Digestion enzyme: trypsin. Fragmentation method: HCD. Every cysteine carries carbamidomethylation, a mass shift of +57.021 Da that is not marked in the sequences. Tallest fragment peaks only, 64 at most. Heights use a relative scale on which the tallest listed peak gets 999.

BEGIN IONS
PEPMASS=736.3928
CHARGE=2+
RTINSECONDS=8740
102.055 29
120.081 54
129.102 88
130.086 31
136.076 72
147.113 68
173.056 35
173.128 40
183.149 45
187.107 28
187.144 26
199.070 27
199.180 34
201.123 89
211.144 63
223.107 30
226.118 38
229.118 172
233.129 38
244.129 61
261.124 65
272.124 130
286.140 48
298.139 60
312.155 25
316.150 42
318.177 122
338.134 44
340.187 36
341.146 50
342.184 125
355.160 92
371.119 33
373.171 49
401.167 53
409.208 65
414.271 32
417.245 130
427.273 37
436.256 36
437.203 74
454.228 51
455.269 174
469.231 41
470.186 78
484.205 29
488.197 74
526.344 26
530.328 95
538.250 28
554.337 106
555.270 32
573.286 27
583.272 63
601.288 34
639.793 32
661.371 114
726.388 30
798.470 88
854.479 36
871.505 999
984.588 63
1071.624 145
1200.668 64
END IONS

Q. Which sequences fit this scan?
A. GDVESIPIMLVGNK (99%)

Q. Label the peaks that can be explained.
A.
ion	m/z
imm(E)	102.055
y1-H2O	129.102
y1-NH3	130.086
y1	147.113
b2	173.056
SI-CO internal	173.128
IP-CO internal	183.149
SI internal	201.123
IP internal	211.144
VE internal	229.118
a3	244.129
b3	272.124
VES-H2O internal	298.139
VES internal	316.150
y3	318.177
PIM internal	342.184
a4	373.171
b4	401.167
y4	417.245
y8^2+	436.256
IPIM internal	455.269
b5-H2O	470.186
b5	488.197
y5	530.328
PIMLV internal	554.337
a6	573.286
b6-H2O	583.272
b6	601.288
y6	661.371
y8-NH3	854.479
y8	871.505
y9	984.588
y10	1071.624
y11	1200.668

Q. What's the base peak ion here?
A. The ion y8 accounts for m/z 871.505: the last 8 residues (PIMLVGNK), charge 1+.

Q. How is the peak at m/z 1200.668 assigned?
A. That's y11 at m/z 1200.668, in other words the last 11 residues (ESIPIMLVGNK), charge 1+.

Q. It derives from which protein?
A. GTP-binding protein Di-Ras2 (DIRAS2, Q96HU8), residues 109 to 122.